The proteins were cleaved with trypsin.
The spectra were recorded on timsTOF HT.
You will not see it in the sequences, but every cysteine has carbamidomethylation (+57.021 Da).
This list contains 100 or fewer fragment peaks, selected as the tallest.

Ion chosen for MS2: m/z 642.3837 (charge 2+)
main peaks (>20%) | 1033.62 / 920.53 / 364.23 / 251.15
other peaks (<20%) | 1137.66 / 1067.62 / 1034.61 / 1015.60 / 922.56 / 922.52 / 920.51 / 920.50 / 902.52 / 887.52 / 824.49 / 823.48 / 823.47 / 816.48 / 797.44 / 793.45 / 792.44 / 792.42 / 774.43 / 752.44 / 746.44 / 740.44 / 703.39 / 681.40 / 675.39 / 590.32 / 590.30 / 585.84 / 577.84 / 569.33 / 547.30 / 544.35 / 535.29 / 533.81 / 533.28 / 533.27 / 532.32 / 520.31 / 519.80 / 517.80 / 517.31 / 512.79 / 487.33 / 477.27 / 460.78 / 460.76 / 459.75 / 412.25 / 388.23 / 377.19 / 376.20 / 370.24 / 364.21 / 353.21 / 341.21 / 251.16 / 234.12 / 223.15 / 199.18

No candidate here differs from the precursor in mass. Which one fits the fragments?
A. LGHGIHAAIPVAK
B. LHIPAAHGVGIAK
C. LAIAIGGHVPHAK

Option: B; peptide: LHIPAAHGVGIAK.

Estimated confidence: confident, 99%
What each peak is:
y5	487.33
y6	544.35
y7	681.40
y7++	341.21
y8	752.44
y9	823.48
y9++	412.25
y10	920.53
y10++	460.78
y11	1033.62
y11++	517.31
y12++	585.84
b2	251.15
b3	364.23
b5	532.32
b8	797.44
b10++	477.27
b11++	533.81
b12	1137.66
b12++	569.33
a2	223.15
int(PAAH)	377.19
int(PAAHGV)	533.28